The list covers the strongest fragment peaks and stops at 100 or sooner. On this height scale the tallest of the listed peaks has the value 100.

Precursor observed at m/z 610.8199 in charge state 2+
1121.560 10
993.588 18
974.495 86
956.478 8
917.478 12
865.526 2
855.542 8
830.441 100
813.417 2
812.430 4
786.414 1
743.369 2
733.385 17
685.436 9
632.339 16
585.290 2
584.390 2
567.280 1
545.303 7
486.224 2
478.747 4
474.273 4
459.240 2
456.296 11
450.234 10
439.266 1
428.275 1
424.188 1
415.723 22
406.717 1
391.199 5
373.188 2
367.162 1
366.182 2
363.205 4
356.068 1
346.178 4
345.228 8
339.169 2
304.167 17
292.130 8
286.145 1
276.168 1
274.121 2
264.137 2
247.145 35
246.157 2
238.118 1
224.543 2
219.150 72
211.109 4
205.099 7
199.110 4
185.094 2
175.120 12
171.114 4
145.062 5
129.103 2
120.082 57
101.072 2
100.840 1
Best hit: VFGSPTSAEVAR - almost certain, 99%
Elemental formula: C53H85N15O18
Calculated monoisotopic mass: 1219.6197 Da
Share of listed intensity explained: 87%
Precursor neutral mass: 1219.625 Da
Stretches of unproven order: none
Peak labels: {"immonium F": 120.082, "int. GS": 145.062, "int. VA": 171.114, "y1+": 175.120, "int. SP": 185.094, "int. PT": 199.110, "int. FG": 205.099, "a2+": 219.150, "y2+": 246.157, "b2+": 247.145, "int. FGS-H2O": 274.121, "int. FGS": 292.130, "b3+": 304.167, "y3+": 345.228, "a4+": 363.205, "b4-H2O+": 373.188, "b4+": 391.199, "y8-H2O++": 406.717, "y8++": 415.723, "y9-H2O++": 450.234, "y9++": 459.240, "y4+": 474.273, "y10-H2O++": 478.747, "int. PTSAE": 486.224, "y5+": 545.303, "int. PTSAEV": 585.290, "y6+": 632.339, "y7+": 733.385, "y8-H2O+": 812.430, "y8-NH3+": 813.417, "y8+": 830.441, "y9+": 917.478, "y10-H2O+": 956.478, "y10+": 974.495, "y11+": 1121.560}

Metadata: Digestion of the proteins employed trypsin. MS used: Q Exactive.